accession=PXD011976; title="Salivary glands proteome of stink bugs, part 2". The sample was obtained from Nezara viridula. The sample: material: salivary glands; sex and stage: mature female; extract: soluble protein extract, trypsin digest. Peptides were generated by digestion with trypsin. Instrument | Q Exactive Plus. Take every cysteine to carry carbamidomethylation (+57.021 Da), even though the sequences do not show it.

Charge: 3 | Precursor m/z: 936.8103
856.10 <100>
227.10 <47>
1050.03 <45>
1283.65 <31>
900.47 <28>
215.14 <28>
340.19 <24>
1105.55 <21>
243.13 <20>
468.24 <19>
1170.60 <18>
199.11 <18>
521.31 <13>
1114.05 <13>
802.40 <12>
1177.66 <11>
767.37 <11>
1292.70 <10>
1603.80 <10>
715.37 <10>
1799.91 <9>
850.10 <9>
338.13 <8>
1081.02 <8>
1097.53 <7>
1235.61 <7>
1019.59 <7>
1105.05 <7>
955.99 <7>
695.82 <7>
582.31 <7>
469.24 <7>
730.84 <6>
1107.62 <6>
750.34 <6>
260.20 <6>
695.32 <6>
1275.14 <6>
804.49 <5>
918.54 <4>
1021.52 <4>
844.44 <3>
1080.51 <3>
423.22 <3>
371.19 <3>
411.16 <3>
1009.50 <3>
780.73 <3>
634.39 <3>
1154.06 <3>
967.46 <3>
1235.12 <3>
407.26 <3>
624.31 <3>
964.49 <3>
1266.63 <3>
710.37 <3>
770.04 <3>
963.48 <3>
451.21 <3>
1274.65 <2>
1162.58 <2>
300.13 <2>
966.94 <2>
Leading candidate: IEPELQGNQPVSSHDASTNGLINFIK
Estimated probability: 0.99
Formula: C122H194N34O42
Theoretical neutral mass: 2807.4090 Da
Mass error: +0.0 ppm
Backbone bonds with an ion: 19 of 25
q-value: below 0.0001
Organism: Nezara viridula
Precursor neutral mass: 2807.409 Da
Order taken from the database: I1-E2, P10-V11, A16-S17, G20-L21, I25-K26
Interpreted peaks: 260.20 y2, 407.26 y3, 521.31 y4, 634.39 y5, 804.49 y7, 918.54 y8, 1019.59 y9, 1177.66 y11, 1292.70 y12, 715.37 y13++, 1603.80 y15, 802.40 y15++, 1799.91 y17, 900.47 y17++, 964.49 y18++, 1021.52 y19++, 1050.03 y20++, 1114.05 y21++, 1170.60 y22++, 1235.12 y23++, 1283.65 y24++, 856.10 y24+++, 243.13 b2, 340.19 b3, 469.24 b4, 582.31 b5, 710.37 b6, 1009.50 b9, 955.99 y18-NH3++, 1105.05 y21-H2O++, 1105.55 y21-NH3++, 451.21 b4-H2O, 1274.65 b12-H2O, 1266.63 b24-NH3++, 215.14 a2, 199.11 int(EP-CO), 227.10 int(EP), 300.13 int(QGN), 371.19 int(ELQ), 411.16 int(SHDA), 468.24 int(PELQ), 1235.61 y23++ isotope